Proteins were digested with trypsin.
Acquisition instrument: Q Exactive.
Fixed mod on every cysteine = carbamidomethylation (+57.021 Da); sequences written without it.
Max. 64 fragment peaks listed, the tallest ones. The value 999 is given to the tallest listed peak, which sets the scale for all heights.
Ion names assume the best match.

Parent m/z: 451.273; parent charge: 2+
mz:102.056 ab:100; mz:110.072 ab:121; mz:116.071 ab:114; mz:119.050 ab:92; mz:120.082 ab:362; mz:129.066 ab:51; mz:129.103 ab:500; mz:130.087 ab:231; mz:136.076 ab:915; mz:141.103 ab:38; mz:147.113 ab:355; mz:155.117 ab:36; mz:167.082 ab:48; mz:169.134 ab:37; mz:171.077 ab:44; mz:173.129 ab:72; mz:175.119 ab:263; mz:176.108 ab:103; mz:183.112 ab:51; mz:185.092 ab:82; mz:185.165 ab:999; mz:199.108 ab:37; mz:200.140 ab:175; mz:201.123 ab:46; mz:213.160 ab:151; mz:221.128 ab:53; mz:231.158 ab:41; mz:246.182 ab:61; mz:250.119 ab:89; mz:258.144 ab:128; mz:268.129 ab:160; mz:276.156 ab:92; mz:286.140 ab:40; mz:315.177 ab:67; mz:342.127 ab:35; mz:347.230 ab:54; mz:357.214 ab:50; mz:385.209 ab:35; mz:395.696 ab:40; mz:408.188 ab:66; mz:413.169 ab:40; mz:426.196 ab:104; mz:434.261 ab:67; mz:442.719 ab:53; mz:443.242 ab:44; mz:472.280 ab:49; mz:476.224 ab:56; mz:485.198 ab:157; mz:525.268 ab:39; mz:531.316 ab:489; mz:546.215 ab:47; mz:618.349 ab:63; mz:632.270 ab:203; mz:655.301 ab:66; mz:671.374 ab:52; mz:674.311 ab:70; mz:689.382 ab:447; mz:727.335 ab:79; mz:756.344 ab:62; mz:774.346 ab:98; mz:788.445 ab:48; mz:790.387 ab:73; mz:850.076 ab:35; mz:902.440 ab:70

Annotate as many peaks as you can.
- y1 +K, 147.113
- y2 +V, 246.182
- y3 +T, 347.230
- y4 +S, 434.261
- y5 +P, 531.316
- y6 +S, 618.349
- y7 +A, 689.382
- y8 +V, 788.445
- b2 +LV, 213.160
- y1-H2O, 129.103
- y1-NH3, 130.087
- y7-H2O, 671.374
- a2, 185.165
- internal VAS, 258.144
- internal PST-H2O, 268.129
- internal PST, 286.140
- internal PSTV, 385.209

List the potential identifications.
{"LVASPSTVK": 0.99}